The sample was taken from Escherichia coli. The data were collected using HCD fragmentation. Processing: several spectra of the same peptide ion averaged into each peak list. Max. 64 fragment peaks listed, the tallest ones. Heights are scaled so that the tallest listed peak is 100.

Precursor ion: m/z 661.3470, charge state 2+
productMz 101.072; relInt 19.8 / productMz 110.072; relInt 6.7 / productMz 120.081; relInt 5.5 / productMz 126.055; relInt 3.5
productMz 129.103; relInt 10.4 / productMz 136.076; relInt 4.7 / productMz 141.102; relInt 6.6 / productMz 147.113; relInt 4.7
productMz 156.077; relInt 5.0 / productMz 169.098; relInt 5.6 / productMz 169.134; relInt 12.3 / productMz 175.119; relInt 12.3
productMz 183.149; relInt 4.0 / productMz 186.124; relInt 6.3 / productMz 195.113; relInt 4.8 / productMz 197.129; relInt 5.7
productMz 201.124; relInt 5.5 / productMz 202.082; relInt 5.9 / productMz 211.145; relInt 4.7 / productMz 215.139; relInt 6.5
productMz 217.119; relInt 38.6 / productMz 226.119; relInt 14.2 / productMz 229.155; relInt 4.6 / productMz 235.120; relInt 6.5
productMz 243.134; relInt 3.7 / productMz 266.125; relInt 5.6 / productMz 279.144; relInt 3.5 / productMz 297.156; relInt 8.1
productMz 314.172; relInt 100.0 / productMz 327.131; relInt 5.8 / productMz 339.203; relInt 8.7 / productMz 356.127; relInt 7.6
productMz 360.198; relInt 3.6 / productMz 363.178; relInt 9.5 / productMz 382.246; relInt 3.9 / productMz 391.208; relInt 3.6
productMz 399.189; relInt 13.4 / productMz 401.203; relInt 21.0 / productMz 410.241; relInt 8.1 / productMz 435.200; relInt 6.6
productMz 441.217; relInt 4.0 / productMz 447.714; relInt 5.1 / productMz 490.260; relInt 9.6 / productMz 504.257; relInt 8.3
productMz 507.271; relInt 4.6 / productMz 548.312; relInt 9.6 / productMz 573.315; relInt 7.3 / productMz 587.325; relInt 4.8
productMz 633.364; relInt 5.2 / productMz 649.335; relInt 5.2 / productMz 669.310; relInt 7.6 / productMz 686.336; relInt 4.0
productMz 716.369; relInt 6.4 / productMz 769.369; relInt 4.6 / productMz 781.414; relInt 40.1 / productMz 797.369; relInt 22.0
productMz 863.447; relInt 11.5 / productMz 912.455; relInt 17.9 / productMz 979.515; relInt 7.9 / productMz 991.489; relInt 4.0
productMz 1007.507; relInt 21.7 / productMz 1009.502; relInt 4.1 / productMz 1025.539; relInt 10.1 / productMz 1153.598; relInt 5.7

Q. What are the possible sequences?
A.
#1 APQIMPMLQHR, probability 0.99

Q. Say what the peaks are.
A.
Imm-Q 101.072
Imm-H 110.072
a2 141.102
b2 169.098
y1 175.119
b3-H2O 279.144
b3 297.156
internal-PQI 339.203
a4 382.246
y6++ 391.208
b4 410.241
b7 769.369
y6 781.414
y7 912.455
y8 1025.539
y9 1153.598

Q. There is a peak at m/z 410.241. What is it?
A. For m/z 410.241, the assignment is b4: the first 4 residues (APQI), charge 1+.